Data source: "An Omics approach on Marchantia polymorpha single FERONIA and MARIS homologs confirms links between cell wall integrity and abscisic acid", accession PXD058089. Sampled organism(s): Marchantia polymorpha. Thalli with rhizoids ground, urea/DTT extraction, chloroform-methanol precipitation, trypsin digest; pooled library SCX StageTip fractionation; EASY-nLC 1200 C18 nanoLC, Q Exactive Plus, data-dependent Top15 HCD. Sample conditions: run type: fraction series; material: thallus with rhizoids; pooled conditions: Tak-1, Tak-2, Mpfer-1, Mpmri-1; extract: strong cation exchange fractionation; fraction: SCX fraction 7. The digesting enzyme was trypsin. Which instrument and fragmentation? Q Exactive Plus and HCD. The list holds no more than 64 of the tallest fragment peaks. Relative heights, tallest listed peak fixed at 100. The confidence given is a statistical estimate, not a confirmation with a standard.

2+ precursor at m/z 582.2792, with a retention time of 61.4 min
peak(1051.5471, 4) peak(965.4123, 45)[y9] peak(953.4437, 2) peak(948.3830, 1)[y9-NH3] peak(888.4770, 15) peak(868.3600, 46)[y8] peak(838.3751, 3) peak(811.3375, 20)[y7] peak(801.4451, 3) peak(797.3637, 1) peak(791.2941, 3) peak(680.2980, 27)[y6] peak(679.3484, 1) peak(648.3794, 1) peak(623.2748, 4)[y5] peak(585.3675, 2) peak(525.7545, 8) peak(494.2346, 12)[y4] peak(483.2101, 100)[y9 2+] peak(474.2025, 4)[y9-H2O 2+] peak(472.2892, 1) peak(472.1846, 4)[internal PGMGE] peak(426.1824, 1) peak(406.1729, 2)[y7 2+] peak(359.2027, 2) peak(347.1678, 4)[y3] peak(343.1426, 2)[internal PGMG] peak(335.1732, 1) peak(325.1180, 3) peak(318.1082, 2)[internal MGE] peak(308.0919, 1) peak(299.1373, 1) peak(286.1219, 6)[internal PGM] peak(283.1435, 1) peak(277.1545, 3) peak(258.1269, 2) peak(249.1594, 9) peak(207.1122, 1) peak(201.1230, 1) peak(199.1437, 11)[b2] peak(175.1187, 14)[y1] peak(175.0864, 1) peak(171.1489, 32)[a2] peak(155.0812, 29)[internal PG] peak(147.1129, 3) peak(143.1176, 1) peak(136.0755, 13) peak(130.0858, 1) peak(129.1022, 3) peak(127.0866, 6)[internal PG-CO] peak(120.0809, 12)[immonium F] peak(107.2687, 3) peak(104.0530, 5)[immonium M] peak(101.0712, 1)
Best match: VVPGMGEFGDR
Reliability: high
Modifications: none
Calculated mass: 1162.5441 Da
Matched intensity: 80%
Cleavages seen: 8 of 10
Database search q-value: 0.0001
Observed mass: 1162.544 Da